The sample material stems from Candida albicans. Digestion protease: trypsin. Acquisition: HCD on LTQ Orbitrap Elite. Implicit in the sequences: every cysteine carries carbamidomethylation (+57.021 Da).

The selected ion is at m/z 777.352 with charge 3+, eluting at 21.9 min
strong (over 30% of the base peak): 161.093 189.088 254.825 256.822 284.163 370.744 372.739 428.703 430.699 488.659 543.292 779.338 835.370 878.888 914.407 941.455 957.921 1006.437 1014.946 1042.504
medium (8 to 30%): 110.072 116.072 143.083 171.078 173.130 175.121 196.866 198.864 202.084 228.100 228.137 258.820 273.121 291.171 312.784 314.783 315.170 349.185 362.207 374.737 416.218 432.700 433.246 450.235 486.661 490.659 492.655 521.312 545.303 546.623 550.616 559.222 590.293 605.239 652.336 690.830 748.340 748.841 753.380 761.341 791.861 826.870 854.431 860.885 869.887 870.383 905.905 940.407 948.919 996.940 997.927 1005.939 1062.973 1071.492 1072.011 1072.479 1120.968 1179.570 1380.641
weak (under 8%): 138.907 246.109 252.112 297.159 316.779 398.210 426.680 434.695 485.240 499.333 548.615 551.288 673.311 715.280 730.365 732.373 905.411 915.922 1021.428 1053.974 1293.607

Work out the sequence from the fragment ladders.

For precursor m/z 777.352 and charge 3+: neutral mass 2329.034 Da.

The y-ion series, read from the C-terminus, with a start of 19.018 (water plus a proton):
y1 175.121: +156.103 = R
y3 349.185: +174.064 = tentatively S + S
y4 450.235: +101.050 = T
y5 551.288: +101.053 = T
y6 652.336: +101.048 = T
y7 753.380: +101.044 = T
y8 854.431: +101.051 = T
y9 941.455: +87.024 = S
y10 1042.504: +101.049 = T
y11 1179.570: +137.066 = H
y12 1293.607: +114.037 = N
y13 1380.641: +87.034 = S
Remaining mass between the last y ion and MH+: 949.40 = a gap, left open

The b-ion series, read from the N-terminus, with a start of 1.007 (one proton):
b2 189.088: +188.081 = a mass that would fit G + M, or S + T
b4 416.218: +227.130 = a mass that would fit A + R, or L/I + N, or Q + V
b? 748.340: +332.122 = a gap, left open
b? 835.370: +87.030 = S

The complement of y 1380.641 lies 115.04 from b 835.370: D

What the steps support is [188.081][227.130][332.122]SDSNHTSTTTTT[174.064]R; they leave the rest open.

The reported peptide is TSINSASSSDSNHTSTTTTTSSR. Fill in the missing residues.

188.081 = TS (calculated 188.080)
227.130 = IN (calculated 227.127)
332.122 = SASS (calculated 332.133)
174.064 = SS (calculated 174.064)
Total: 2329.027 Da calculated, 2329.034 Da from the precursor.

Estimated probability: 99%
Assignments: y1 175.12, y3 349.19, y4 450.24, y5 551.29, y6 652.34, y7 753.38, y8 854.43, y9 941.46, y10 1042.50, y11 1179.57, y11 2+ 590.29, y12 1293.61, y13 1380.64, y13 2+ 690.83, y15 2+ 791.86, y17 2+ 878.89, y18 2+ 914.41, y19 2+ 957.92, y20 2+ 1014.95, y21 2+ 1071.49, b2 189.09, b4 416.22, b8 748.34, b9 835.37, y16-NH3 2+ 826.87, y17-H2O 2+ 869.89, y17-NH3 2+ 870.38, y18-H2O 2+ 905.41, y18-NH3 2+ 905.91, y19-H2O 2+ 948.92, y20-H2O 2+ 1005.94, y20-NH3 2+ 1006.44, y21-NH3 2+ 1062.97, b2-H2O 171.08, b3-H2O 284.16, b4-H2O 398.21, b5-H2O 485.24, a2 161.09, int NS 202.08, int SAS-H2O 228.10, int IN 228.14, int SAS 246.11, int NH 252.11, int NSA 273.12, int SIN-H2O 297.16, int SIN 315.17, Imm-H 110.07